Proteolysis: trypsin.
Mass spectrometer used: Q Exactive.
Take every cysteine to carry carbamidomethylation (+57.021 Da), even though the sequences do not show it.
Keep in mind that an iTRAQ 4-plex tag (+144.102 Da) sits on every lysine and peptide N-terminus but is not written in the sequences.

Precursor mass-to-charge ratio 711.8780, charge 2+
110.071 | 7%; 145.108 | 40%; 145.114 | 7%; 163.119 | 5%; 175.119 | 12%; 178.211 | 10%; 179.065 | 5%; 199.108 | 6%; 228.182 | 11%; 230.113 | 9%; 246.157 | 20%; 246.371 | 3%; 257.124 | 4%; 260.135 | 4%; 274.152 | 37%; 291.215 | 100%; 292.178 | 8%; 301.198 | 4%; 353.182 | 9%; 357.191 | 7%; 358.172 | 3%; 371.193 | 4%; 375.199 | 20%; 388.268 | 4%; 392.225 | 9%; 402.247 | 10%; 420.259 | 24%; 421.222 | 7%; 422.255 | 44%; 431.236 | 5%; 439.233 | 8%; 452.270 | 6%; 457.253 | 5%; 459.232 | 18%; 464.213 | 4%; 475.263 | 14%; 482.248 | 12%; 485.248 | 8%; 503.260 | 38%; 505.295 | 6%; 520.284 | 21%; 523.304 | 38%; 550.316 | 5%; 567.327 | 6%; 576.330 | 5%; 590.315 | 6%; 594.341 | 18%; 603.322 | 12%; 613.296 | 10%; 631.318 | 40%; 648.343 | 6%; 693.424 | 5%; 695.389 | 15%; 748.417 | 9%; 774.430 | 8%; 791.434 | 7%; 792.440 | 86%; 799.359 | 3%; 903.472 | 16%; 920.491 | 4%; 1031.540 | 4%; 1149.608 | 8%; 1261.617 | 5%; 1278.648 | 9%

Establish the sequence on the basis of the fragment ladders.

Precursor at m/z 711.8780 and 2+, hence neutral mass 1421.741 Da.

y series (read from the C-terminus; start 19.018, water plus a proton):
y1 291.215: +272.197 = K(+144.10)
y2 422.255: +131.040 = M
y3 523.304: +101.049 = T
y4 594.341: +71.037 = A
y5 695.389: +101.048 = T
y6 792.440: +97.051 = P
y 1149.608: +357.168 = an unread stretch
How far from the last y ion to MH+? 273.14 = E with the terminal +144.10

b ions, from the N-terminus, starting at a proton (1.007):
b1 274.152: +273.145 = E with the terminal +144.10
b2 375.199: +101.047 = T
b3 503.260: +128.061 = Q
b4 631.318: +128.058 = Q

With a calculated mass of 1421.743 Da, ETQQPTATMK is the matched peptide.

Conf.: confident, 99%
Annotation: y1+ (291.215), y6+ (792.440), y2+ (422.255), tag ion (145.108), b4+ (631.318), b3+ (503.260), y3+ (523.304), b1+ (274.152), b2+ (375.199), a1+ (246.157), y4+ (594.341), y7-NH3+ (903.472), y5+ (695.389), a3+ (475.263), a4+ (603.322), int. TQ (230.113), b3-H2O+ (485.248), y6-H2O+ (774.430), y9+ (1149.608), b2-H2O+ (357.191), int. PT (199.108), y3-H2O+ (505.295), y4-H2O+ (576.330), int. QQ (257.124), int. PTAT (371.193), y8-NH3+ (1031.540), int. TQQ (358.172)